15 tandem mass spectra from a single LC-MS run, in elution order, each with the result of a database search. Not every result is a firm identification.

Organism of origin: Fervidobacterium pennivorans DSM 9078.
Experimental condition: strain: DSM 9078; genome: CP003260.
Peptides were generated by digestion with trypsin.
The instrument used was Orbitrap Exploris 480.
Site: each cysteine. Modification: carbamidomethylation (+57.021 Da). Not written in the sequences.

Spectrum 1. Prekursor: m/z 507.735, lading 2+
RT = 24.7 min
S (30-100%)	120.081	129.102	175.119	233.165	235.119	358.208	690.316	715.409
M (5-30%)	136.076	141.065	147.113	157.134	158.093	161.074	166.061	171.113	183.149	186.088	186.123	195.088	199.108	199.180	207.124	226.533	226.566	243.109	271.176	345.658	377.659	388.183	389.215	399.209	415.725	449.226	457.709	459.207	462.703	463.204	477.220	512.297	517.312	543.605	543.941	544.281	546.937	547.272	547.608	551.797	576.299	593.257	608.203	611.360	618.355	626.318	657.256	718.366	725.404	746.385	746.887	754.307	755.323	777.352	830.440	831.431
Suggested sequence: FIPTM(ox)M(ox)DK
ID confidence: high, 90%
Other contenders: none found
Modified residues: oxidation on M5 and oxidation on M6
Species: Fervidobacterium pennivorans
Annotation:
| m/z | ion |
|---|---|
| 120.081 | imm(F) |
| 129.102 | y1-H2O |
| 233.165 | a2 |
| 690.316 | y6-CH4SO |
| 358.208 | b3 |
| 377.659 | y6++ |
| 754.307 | y6 |
| 345.658 | y6-CH4SO++ |
| 593.257 | y5-CH4SO |
| 147.113 | y1 |
| 657.256 | y5 |
| 608.203 | int. PTM(ox)M(ox)D |

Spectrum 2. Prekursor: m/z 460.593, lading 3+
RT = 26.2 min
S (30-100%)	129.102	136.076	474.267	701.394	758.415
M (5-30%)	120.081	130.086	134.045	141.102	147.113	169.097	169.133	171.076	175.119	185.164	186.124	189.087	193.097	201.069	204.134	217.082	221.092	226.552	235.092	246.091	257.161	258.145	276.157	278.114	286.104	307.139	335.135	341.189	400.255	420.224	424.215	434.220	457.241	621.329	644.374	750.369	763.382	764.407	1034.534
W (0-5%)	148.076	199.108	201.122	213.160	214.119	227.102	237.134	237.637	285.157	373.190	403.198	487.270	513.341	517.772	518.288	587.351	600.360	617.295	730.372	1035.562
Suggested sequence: TDKTGNIHIPVGK
ID confidence: high, 90%
Other contenders: none found
Modified residues: none
Species: Fervidobacterium pennivorans
Annotation:
| m/z | ion |
|---|---|
| 129.102 | y1-H2O |
| 204.134 | y2 |
| 400.255 | y4 |
| 147.113 | y1 |
| 186.124 | y2-H2O |
| 130.086 | y1-NH3 |
| 189.087 | a2 |
| 217.082 | b2 |
| 434.220 | b8++ |
| 730.372 | b7 |
| 617.295 | b6 |
| 513.341 | y5 |

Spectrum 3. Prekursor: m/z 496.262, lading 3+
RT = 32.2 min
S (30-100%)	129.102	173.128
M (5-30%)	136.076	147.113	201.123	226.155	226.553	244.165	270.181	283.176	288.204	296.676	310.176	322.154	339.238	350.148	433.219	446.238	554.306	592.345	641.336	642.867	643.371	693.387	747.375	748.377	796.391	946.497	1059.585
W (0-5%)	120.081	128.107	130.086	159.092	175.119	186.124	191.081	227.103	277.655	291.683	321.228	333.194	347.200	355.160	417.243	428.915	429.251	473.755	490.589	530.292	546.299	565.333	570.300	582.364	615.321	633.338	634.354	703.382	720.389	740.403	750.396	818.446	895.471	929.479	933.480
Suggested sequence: REFISNVSHELR
ID confidence: high, 90%
Other contenders: none found
Modified residues: none
Species: Fervidobacterium pennivorans
Annotation:
| m/z | ion |
|---|---|
| 747.375 | b6 |
| 641.336 | y5 |
| 554.306 | y4 |
| 433.219 | b3 |
| 288.204 | y2 |
| 417.243 | y3 |
| 277.655 | y4++ |
| 546.299 | b4 |
| 633.338 | b5 |
| 490.589 | precursor-NH3+++ |
| 175.119 | y1 |
| 120.081 | imm(F) |
| 740.403 | y6 |
| 933.480 | b8 |
| 615.321 | b5-H2O |

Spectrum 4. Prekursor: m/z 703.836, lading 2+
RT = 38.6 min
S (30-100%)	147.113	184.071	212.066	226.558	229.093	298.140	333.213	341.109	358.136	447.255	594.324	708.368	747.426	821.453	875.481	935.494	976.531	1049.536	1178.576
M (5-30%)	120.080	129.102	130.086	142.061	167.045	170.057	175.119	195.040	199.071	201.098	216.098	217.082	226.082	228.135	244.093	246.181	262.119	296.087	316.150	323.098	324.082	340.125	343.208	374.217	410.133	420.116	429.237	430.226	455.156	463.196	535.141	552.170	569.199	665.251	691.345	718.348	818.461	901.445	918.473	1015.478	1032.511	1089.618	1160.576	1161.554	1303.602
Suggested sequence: NNENNLNFNSVK
ID confidence: very high, 99%
Other contenders: none found
Modified residues: none
Species: Fervidobacterium pennivorans
Annotation:
| m/z | ion |
|---|---|
| 229.093 | b2 |
| 708.368 | y6 |
| 212.066 | b2-NH3 |
| 1049.536 | y9 |
| 594.324 | y5 |
| 147.113 | y1 |
| 821.453 | y7 |
| 447.255 | y4 |
| 935.494 | y8 |
| 358.136 | b3 |
| 341.109 | b3-NH3 |
| 333.213 | y3 |
| 1178.576 | y10 |
| 129.102 | y1-H2O |
| 246.181 | y2 |
| 130.086 | y1-NH3 |
| 201.098 | a2 |
| 1032.511 | y9-NH3 |
| 691.345 | y6-NH3 |
| 918.473 | y8-NH3 |
| 262.119 | int. NF |
| 244.093 | int. NE |
| 1161.554 | y10-NH3 |
| 430.226 | y4-NH3 |
| 226.082 | int. NE-H2O |
| 569.199 | b5-NH3 |
| 463.196 | int. NFNS |
| 1160.576 | y10-H2O |
| 455.156 | b4-NH3 |
| 340.125 | b3-H2O |
| 216.098 | int. NE-CO |
| 120.080 | imm(F) |
| 228.135 | int. NL |

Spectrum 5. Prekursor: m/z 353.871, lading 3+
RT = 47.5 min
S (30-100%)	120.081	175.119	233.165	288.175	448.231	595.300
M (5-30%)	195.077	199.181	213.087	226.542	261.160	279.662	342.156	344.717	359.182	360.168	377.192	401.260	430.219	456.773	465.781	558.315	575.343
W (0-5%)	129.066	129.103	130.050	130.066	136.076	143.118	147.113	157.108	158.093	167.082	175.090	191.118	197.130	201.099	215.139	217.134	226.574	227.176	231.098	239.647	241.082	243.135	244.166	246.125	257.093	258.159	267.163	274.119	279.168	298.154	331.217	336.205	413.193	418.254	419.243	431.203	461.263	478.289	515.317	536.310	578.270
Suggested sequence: EELLPFRR
ID confidence: very high, 99%
Other contenders: none found
Modified residues: none
Species: Fervidobacterium pennivorans
Annotation:
| m/z | ion |
|---|---|
| 288.175 | y4++ |
| 120.081 | imm(F) |
| 175.119 | y1 |
| 344.717 | y5++ |
| 401.260 | y6++ |
| 279.662 | y4-NH3++ |
| 199.181 | int. LL-CO |
| 575.343 | y4 |
| 558.315 | y4-NH3 |
| 456.773 | y7-H2O++ |
| 465.781 | y7++ |
| 241.082 | b2-H2O |
| 461.263 | y3-NH3 |
| 158.093 | y1-NH3 |
| 231.098 | a2 |
| 239.647 | y3++ |
| 478.289 | y3 |
| 157.108 | y1-H2O |
| 243.135 | int. EL |
| 227.176 | int. LL |
| 215.139 | int. EL-CO |
| 331.217 | y2 |
| 336.205 | y5-NH3++ |

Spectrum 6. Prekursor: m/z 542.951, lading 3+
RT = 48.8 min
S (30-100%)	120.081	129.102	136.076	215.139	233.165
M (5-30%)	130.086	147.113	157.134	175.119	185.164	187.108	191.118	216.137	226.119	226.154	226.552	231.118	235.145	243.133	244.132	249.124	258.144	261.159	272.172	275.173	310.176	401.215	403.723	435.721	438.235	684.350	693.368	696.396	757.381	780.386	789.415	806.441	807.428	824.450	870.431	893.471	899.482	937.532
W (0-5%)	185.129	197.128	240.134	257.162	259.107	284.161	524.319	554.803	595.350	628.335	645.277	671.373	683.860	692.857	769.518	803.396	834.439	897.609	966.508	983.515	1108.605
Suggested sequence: LEEFSKINEVYQK
ID confidence: very high, 99%
Other contenders: none found
Modified residues: none
Species: Fervidobacterium pennivorans
Annotation:
| m/z | ion |
|---|---|
| 120.081 | imm(F) |
| 129.102 | y1-H2O |
| 136.076 | imm(Y) |
| 215.139 | a2 |
| 147.113 | y1 |
| 243.133 | b2 |
| 130.086 | y1-NH3 |
| 893.471 | y7 |
| 780.386 | y6 |
| 438.235 | y3 |
| 258.144 | y2-NH3 |
| 757.381 | y12++ |
| 275.173 | y2 |
| 684.350 | y11-NH3++ |
| 628.335 | y10++ |
| 692.857 | y11++ |
| 683.860 | y11-H2O++ |
| 554.803 | y9++ |
| 257.162 | y2-H2O |
| 1108.605 | y9 |

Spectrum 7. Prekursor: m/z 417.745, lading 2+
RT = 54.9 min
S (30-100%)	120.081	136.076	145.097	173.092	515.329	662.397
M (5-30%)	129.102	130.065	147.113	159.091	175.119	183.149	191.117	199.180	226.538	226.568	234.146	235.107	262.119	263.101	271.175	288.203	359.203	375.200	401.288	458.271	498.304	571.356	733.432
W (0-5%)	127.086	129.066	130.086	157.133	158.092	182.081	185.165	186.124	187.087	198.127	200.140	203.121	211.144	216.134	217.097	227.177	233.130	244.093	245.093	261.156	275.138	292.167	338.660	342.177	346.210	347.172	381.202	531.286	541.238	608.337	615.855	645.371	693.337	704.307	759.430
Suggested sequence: TAFNILR
ID confidence: very high, 99%
Other contenders: none found
Modified residues: none
Species: Fervidobacterium pennivorans
Annotation:
| m/z | ion |
|---|---|
| 145.097 | a2 |
| 662.397 | y5 |
| 120.081 | imm(F) |
| 515.329 | y4 |
| 173.092 | b2 |
| 175.119 | y1 |
| 733.432 | y6 |
| 199.180 | int. IL-CO |
| 401.288 | y3 |
| 262.119 | int. FN |
| 288.203 | y2 |
| 498.304 | y4-NH3 |
| 271.175 | y2-NH3 |
| 375.200 | int. FNI |
| 645.371 | y5-NH3 |
| 227.177 | int. IL |
| 292.167 | a3 |
| 158.092 | y1-NH3 |

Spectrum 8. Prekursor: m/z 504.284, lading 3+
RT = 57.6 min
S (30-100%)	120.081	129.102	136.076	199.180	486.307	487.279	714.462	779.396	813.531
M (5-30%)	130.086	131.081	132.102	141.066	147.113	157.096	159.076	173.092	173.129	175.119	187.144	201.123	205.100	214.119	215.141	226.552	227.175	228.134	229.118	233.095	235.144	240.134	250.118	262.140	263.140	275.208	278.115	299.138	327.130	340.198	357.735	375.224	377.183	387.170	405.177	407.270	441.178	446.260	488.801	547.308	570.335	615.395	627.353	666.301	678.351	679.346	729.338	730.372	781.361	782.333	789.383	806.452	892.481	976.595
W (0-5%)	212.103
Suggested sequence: GTVNYYVVQALKR
ID confidence: very high, 99%
Other contenders: none found
Modified residues: none
Species: Fervidobacterium pennivorans
Annotation:
| m/z | ion |
|---|---|
| 136.076 | imm(Y) |
| 714.462 | y6 |
| 813.531 | y7 |
| 976.595 | y8 |
| 615.395 | y5 |
| 175.119 | y1 |
| 131.081 | a2 |
| 159.076 | b2 |
| 240.134 | b3-H2O |
| 488.801 | y8++ |
| 441.178 | int. NYY |
| 570.335 | y9++ |
| 357.735 | y6++ |
| 407.270 | y7++ |
| 141.066 | b2-H2O |
| 627.353 | y10++ |
| 377.183 | int. VNY |
Likely co-fragmented peptide: LLTMTALDK, 2+, precursor 503.28. Ions: y1 147.113, b2 227.175, y2 262.140, y3 375.224, y4 446.260, y5 547.308, y6 678.351, y7 779.396, y8 892.481

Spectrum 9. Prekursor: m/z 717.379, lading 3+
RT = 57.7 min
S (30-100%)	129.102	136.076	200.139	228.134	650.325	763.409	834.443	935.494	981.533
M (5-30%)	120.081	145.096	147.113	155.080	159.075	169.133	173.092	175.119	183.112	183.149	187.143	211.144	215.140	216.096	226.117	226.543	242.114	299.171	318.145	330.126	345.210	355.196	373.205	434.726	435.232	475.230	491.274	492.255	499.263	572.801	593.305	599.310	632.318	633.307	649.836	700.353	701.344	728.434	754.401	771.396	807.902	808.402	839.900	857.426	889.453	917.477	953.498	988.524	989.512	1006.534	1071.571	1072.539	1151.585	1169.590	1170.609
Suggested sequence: NIAKEQSPLYATAIGTGPYR
ID confidence: very high, 99%
Other contenders: none found
Modified residues: none
Species: Fervidobacterium pennivorans
Annotation:
| m/z | ion |
|---|---|
| 650.325 | y6 |
| 136.076 | imm(Y) |
| 200.139 | a2 |
| 763.409 | y7 |
| 981.533 | b9 |
| 228.134 | b2 |
| 935.494 | y9 |
| 834.443 | y8 |
| 1006.534 | y10 |
| 593.305 | y5 |
| 492.255 | y4 |
| 771.396 | b7 |
| 318.145 | int. GPY |
| 175.119 | y1 |
| 917.477 | y9-H2O |
| 435.232 | y3 |
| 1169.590 | y11 |
| 173.092 | int. AT |
| 989.512 | y10-NH3 |
| 632.318 | y6-H2O |
| 475.230 | y4-NH3 |
| 491.274 | b9++ |
| 211.144 | int. PL |
| 572.801 | b10++ |
| 633.307 | y6-NH3 |
| 183.149 | int. PL-CO |
| 1151.585 | y11-H2O |
| 953.498 | y18-NH3++ |
| 145.096 | int. AT-CO |
| 599.310 | b11-H2O++ |
| 216.096 | int. QS |
| 373.205 | y7-H2O++ |
| 155.080 | int. GP |
| 649.836 | b12-H2O++ |
| 434.726 | b8++ |
| 299.171 | b3 |
| 159.075 | int. GT |

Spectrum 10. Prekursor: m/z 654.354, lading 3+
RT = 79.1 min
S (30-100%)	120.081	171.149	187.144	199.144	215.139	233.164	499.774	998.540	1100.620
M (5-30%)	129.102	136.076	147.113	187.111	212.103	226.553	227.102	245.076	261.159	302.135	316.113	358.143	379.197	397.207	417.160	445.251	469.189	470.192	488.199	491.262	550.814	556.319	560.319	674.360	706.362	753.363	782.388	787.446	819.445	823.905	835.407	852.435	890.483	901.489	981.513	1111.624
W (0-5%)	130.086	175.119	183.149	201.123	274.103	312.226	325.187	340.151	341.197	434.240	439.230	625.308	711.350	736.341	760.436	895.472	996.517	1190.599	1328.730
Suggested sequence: LFADSVDIPIALHLDHGK
ID confidence: high, 90%
Other contenders: none found
Modified residues: none
Species: Fervidobacterium pennivorans
Annotation:
| m/z | ion |
|---|---|
| 120.081 | imm(F) |
| 1100.620 | y10 |
| 233.164 | a2 |
| 129.102 | y1-H2O |
| 261.159 | b2 |
| 147.113 | y1 |
| 550.814 | y10++ |
| 302.135 | int. DSV |
| 890.483 | y8 |
| 417.160 | int. DSVD |
| 706.362 | y6 |
| 819.445 | y7 |
| 130.086 | y1-NH3 |
| 1328.730 | y12 |
| 274.103 | int. ADS |
| 341.197 | y3 |

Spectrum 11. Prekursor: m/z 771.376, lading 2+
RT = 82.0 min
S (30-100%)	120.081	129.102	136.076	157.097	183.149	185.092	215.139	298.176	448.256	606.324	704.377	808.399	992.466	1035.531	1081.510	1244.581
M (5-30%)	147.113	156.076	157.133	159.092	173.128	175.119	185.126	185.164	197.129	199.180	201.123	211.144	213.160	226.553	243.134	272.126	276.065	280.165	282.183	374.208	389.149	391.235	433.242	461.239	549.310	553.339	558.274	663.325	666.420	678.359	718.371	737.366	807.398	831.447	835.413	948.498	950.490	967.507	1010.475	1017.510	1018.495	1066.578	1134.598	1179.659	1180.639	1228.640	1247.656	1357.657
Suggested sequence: SPLYAW(ox)AMGTGPFK
ID confidence: moderate, 65%
Other contenders: SPLYAWAM(ox)GTGPFK (very low, 35%)
Positional isomers that this scan does not fully resolve.
Species: Fervidobacterium pennivorans
Annotation, taking the likeliest candidate:
| m/z | ion |
|---|---|
| 129.102 | y1-H2O |
| 185.092 | b2 |
| 136.076 | imm(Y) |
| 298.176 | b3 |
| 157.097 | a2 |
| 1081.510 | y10 |
| 992.466 | y9-H2O |
| 1244.581 | y11 |
| 120.081 | imm(F) |
| 606.324 | y6 |
| 808.399 | y8 |
| 183.149 | int. PL-CO |
| 448.256 | y4 |
| 1010.475 | y9 |
| 211.144 | int. PL |
| 280.165 | b3-H2O |
| 737.366 | y7 |
| 147.113 | y1 |
| 461.239 | b4 |
| 433.242 | a4 |
| 1357.657 | y12 |
| 159.092 | imm(W) |
| 391.235 | y3 |
| 374.208 | y3-NH3 |
Likely co-fragmented peptide: EIGVDPKDIVLVSIMPCTAKK, 3+, precursor 771.75. Ions: b2 243.134, y6 704.377, y7 835.413, y8 948.498, b9 967.507, y9 1035.531, b10 1066.578, y10 1134.598, b11 1179.659

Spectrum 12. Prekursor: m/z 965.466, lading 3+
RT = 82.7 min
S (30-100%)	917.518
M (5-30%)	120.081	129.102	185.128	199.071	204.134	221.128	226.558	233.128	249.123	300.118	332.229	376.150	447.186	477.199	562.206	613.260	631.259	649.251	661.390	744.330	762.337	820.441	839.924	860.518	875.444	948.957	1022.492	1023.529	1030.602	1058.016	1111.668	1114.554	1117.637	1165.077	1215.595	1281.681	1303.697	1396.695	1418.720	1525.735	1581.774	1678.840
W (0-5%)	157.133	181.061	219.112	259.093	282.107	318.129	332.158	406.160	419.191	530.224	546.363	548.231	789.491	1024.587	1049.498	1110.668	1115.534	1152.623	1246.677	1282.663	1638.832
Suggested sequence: ESTFTTIAFEEIEDEEYAKDTLKGK
ID confidence: very high, 99%
Other contenders: none found
Modified residues: none
Species: Fervidobacterium pennivorans
Annotation:
| m/z | ion |
|---|---|
| 120.081 | imm(F) |
| 1058.016 | y18++ |
| 300.118 | b3-H2O |
| 129.102 | y1-H2O |
| 1022.492 | y17++ |
| 1525.735 | y13 |
| 204.134 | y2 |
| 1396.695 | y12 |
| 447.186 | b4-H2O |
| 948.957 | y16++ |
| 1114.554 | y19++ |
| 1165.077 | y20++ |
| 1215.595 | y21++ |
| 860.518 | y8 |
| 875.444 | y15-H2O++ |
| 199.071 | b2-H2O |
| 1281.681 | y11 |
| 332.229 | y3 |
| 477.199 | int. AFEE |
| 661.390 | y6 |
| 1638.832 | y14 |
| 546.363 | y5 |
| 789.491 | y7 |
| 318.129 | b3 |
| 406.160 | int. FEE |
| 1049.498 | y18-NH3++ |
| 1152.623 | y10 |
| 548.231 | b5-H2O |

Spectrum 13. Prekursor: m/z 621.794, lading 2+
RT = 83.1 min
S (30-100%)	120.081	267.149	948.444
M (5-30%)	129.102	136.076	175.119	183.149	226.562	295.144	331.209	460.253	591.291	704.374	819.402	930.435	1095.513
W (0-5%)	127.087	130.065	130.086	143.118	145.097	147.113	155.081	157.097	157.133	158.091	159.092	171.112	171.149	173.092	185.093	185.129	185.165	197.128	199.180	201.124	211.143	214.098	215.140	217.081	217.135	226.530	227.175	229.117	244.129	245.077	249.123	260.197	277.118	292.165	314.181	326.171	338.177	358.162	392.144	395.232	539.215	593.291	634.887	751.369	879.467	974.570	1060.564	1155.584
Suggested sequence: FFEDLMEGVR
ID confidence: very high, 99%
Other contenders: none found
Modified residues: none
Species: Fervidobacterium pennivorans
Annotation:
| m/z | ion |
|---|---|
| 120.081 | imm(F) |
| 948.444 | y8 |
| 267.149 | a2 |
| 819.402 | y7 |
| 704.374 | y6 |
| 129.102 | int. GV-CO |
| 591.291 | y5 |
| 1095.513 | y9 |
| 295.144 | b2 |
| 331.209 | y3 |
| 175.119 | y1 |
| 930.435 | y8-H2O |
| 460.253 | y4 |
| 249.123 | int. FE-CO |
| 392.144 | int. FED |
| 277.118 | int. FE |
| 201.124 | int. DL-CO |
| 157.097 | int. GV |
| 358.162 | int. EDL |
| 158.091 | y1-NH3 |
| 229.117 | int. DL |
| 314.181 | y3-NH3 |
| 539.215 | b4 |
| 217.081 | int. ED-CO |
| 245.077 | int. ED |

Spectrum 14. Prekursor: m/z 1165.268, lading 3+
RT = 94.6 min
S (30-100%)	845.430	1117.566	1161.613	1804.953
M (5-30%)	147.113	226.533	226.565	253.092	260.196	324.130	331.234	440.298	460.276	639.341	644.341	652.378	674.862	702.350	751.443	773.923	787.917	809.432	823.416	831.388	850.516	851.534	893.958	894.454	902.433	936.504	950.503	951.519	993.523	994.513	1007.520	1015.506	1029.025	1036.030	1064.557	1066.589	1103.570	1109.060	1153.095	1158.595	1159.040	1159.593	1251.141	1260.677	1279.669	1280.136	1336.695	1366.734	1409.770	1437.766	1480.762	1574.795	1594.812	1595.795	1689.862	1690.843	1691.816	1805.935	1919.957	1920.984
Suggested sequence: RGIIPDVVTDQTAAHDPLNGYVPAGISFEEALK
ID confidence: very high, 99%
Other contenders: none found
Modified residues: none
Species: Fervidobacterium pennivorans
Annotation:
| m/z | ion |
|---|---|
| 845.430 | b16++ |
| 1161.613 | y11 |
| 1117.566 | b21++ |
| 1804.953 | y17 |
| 1437.766 | b14 |
| 1066.589 | b10 |
| 652.378 | b6 |
| 1689.862 | b16 |
| 1159.593 | precursor-NH3+++ |
| 1036.030 | b20++ |
| 823.416 | y7 |
| 440.298 | b4 |
| 1007.520 | b19++ |
| 253.092 | int. HD |
| 950.503 | b18++ |
| 1260.677 | y12 |
| 1480.762 | y14 |
| 787.917 | b15++ |
| 1366.734 | b13 |
| 993.523 | y9 |
| 147.113 | y1 |
| 850.516 | b8 |
| 1594.812 | y15 |
| 260.196 | y2 |
| 331.234 | y3 |
| 1409.770 | a14 |
| 1109.060 | b21-NH3++ |
| 1251.141 | b24++ |
| 751.443 | b7 |
| 894.454 | b17++ M+1 |
| 639.341 | b12-H2O++ |
| 460.276 | y4 |
| 324.130 | int. AHD |
| 1919.957 | y18 |
| 936.504 | y8 |
| 1064.557 | y10 |
| 1029.025 | y19++ |
| 674.862 | b13-H2O++ |
| 893.958 | b17++ |
| 644.341 | int. PLNGYV |

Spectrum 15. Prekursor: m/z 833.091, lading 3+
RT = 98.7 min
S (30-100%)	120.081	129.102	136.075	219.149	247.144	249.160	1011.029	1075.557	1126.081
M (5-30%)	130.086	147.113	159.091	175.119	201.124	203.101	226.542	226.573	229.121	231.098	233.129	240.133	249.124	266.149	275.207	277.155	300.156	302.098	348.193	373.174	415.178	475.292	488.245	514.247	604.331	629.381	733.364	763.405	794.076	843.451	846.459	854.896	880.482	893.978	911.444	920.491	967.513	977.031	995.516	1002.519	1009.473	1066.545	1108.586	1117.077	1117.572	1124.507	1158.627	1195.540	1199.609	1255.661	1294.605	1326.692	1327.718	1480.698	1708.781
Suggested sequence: VEAWGEGVETLAFLDNHPIMLR
ID confidence: high, 90%
Other contenders: none found
Modified residues: none
Species: Fervidobacterium pennivorans
Annotation:
| m/z | ion |
|---|---|
| 120.081 | imm(F) |
| 1126.081 | y20-H2O++ |
| 159.091 | imm(W) |
| 229.121 | b2 |
| 1199.609 | y21++ |
| 1108.586 | y9 |
| 201.124 | a2 |
| 1326.692 | y11 |
| 629.381 | y5 |
| 1255.661 | y10 |
| 300.156 | b3 |
| 175.119 | y1 |
| 880.482 | y7 |
| 995.516 | y8 |
Likely co-fragmented peptide: VFTESFTQEVLRDVLEEAEKK, 3+, precursor 833.10. Ions: y1 147.113, b2 247.144, y2 275.207, b3 348.193, y4 475.292, y5 604.331, y7 846.459